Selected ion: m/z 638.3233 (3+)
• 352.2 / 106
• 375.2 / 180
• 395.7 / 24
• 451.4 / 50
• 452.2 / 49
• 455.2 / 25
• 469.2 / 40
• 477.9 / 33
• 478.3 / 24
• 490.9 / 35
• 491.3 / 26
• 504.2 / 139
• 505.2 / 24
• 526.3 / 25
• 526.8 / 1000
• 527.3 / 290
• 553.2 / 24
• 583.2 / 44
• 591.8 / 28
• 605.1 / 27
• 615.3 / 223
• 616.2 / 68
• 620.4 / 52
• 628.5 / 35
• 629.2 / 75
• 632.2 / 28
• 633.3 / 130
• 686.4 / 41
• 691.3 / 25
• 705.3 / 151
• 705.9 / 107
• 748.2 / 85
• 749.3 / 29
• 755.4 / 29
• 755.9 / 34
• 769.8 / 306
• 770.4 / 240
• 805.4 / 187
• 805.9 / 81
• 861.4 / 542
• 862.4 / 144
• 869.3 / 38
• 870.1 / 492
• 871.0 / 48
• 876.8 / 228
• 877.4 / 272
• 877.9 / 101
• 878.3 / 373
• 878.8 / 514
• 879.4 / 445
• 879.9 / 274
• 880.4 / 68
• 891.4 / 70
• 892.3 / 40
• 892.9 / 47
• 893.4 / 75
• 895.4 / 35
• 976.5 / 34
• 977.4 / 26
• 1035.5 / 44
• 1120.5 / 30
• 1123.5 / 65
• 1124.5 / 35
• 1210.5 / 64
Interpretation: [TMTpro]-RLESFDLDEEAER
Match confidence: very high, 99%
Modified residues: a TMTpro tag on the N-terminus
Elemental formula: C75[13C]7H130N20[15N]2O30
Precursor error: -0.9 ppm
Matched intensity: 51%
Bond coverage: 10 of 12
Precursor neutral mass: 1911.948 Da
Stretches of unproven order: R1-E3
Labelled peaks: 352.2 b3^2 | 375.2 y3 | 395.7 b4^2 | 469.2 b5^2 | 504.2 y4 | 505.2 y4 13C | 526.8 b6^2 | 583.2 b7^2 | 615.3 y5-H2O | 633.3 y5 | 686.4 b3-NH3 | 705.3 b9^2 | 748.2 y6 | 749.3 y6 13C | 769.8 b10^2 | 805.4 b11^2 | 861.4 y7 | 862.4 y7 13C | 870.1 b12^2 | 976.5 y8 | 977.4 y8 13C | 1035.5 b6-NH3 | 1123.5 y9 | 1124.5 y9 13C | 1210.5 y10

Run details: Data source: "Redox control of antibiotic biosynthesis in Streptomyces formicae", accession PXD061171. Organism(s): Streptomyces formicae. Experimental condition: material: whole-cell biomass; medium: SFM agar; time: 5 days growth. Enzyme used for proteolysis: trypsin. Instrument used: Orbitrap Eclipse. Fragmentation used: CID. Fragment masses are of low resolution, good to about 0.5 m/z.